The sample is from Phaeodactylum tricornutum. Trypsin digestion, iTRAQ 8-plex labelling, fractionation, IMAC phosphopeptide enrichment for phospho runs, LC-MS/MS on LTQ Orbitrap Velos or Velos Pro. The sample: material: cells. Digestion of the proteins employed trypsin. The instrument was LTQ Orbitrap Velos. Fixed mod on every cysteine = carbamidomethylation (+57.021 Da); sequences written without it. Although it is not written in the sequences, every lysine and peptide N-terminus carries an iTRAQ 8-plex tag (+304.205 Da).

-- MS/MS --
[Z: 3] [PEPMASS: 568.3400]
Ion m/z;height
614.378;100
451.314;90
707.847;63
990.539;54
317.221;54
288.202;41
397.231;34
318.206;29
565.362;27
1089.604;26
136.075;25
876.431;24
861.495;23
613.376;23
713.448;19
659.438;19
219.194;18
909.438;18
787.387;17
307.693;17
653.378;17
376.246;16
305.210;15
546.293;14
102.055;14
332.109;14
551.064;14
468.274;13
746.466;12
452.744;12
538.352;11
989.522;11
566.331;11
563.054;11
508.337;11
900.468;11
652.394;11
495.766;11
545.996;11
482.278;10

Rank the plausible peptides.
ALGLSDEVYK - 90%

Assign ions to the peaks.
imm. E = 102.055; imm. Y = 136.075; whole tag = 305.210; y2²⁺ = 307.693; internal SDE = 332.109; b1 = 376.246; y1 = 451.314; y2 = 614.378; b4 = 659.438; y3 = 713.448; b5 = 746.466; b6 = 861.495; b7 = 990.539; b8 = 1089.604

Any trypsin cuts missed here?
Count: 0.

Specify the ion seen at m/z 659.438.
The ion b4 accounts for m/z 659.438: the first 4 residues (ALGL), charge 1+.